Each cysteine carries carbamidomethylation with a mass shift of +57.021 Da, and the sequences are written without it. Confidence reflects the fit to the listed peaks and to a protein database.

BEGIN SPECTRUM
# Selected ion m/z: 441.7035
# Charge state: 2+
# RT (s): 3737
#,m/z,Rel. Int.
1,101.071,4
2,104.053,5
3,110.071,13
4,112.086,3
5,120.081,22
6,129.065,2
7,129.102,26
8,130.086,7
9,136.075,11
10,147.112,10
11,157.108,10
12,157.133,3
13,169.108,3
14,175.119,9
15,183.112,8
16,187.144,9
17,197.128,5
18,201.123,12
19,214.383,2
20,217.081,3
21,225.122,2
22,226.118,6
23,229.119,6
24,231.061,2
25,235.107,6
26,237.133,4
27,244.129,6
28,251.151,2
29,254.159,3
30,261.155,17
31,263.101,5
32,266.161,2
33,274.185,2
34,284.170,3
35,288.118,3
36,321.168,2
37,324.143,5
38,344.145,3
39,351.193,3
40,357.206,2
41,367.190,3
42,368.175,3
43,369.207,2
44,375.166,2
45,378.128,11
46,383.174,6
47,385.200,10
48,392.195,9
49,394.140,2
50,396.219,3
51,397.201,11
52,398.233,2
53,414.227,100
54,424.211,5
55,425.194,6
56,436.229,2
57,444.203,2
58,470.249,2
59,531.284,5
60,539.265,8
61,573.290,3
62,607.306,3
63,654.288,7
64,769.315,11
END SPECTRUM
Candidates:
#1 LDDFMNK, 0.99
PTMs: none; Formula: C38H59N9O13S; Monoisotopic mass: 881.3953 Da; Mass error: -3.2 ppm; Cleavages seen: 6 of 6; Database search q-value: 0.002; Protein match: Carboxypeptidase (DPMN_025958, A0A9D4RDT1); Observed mass: 881.392 Da; Specificity: one end was not made by the enzyme; Order taken from the database: none
Matched peaks: 104.053 -> imm M, 120.081 -> imm F, 129.102 -> y1-H2O, 130.086 -> y1-NH3, 147.112 -> y1, 201.123 -> a2, 229.119 -> b2, 244.129 -> y2-NH3, 261.155 -> y2, 344.145 -> b3, 375.166 -> y3-NH3, 378.128 -> internal-DDF, 392.195 -> y3, 394.140 -> internal-DFM, 539.265 -> y4, 654.288 -> y5, 769.315 -> y6

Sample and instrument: Material from Dreissena rostriformis bugensis was analysed. Experimental condition: material: digestive gland. Cleaved with trypsin. Mass spectrometer used: Q Exactive HF-X.